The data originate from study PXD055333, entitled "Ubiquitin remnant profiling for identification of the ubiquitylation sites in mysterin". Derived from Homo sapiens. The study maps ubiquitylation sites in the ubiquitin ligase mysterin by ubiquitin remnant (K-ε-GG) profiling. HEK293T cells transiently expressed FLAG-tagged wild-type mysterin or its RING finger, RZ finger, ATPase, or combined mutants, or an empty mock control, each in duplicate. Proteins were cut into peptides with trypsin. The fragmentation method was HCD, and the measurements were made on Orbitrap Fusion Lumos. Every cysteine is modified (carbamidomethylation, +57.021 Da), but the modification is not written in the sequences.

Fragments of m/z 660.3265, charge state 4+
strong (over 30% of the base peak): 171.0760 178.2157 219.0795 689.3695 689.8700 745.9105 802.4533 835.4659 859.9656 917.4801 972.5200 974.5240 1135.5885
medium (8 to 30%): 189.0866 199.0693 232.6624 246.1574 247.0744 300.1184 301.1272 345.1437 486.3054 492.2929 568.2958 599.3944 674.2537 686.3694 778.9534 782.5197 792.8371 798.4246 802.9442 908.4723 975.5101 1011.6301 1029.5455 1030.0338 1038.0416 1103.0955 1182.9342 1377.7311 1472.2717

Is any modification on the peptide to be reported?
Yes (a diglycine remnant of ubiquitin on K12).

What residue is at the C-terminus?
R, arginine.

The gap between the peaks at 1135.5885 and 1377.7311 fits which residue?
The step is 242.1426; lysine (K) with a diglycine remnant of ubiquitin has residue mass 242.1379 and matches it.

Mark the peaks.
246.1574 is y2 +AR | 492.2929 is y4 +VF | 835.4659 is y7 +TEI | 972.5200 is y8 +H | 1135.5885 is y9 +Y | 568.2958 is y9^2 | 1377.7311 is y10 +K(+114.04) | 689.3695 is y10^2 | 745.9105 is y11^2 +L | 802.4533 is y12^2 +I | 859.9656 is y13^2 +D | 917.4801 is y14^2 +D | 1038.0416 is y16^2 +QL | 247.0744 is b2 +DM | 908.4723 is y14-H2O^2 | 1029.5455 is y16-NH3^2 | 674.2537 is b6-H2O | 219.0795 is a2 | 171.0760 is internal TS-H2O | 189.0866 is internal TS | 301.1272 is internal YH | 689.8700 is y10^2 13C

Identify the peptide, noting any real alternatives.
DMTSEQLDDILK(+114.04)YHTEIVFAR 0.99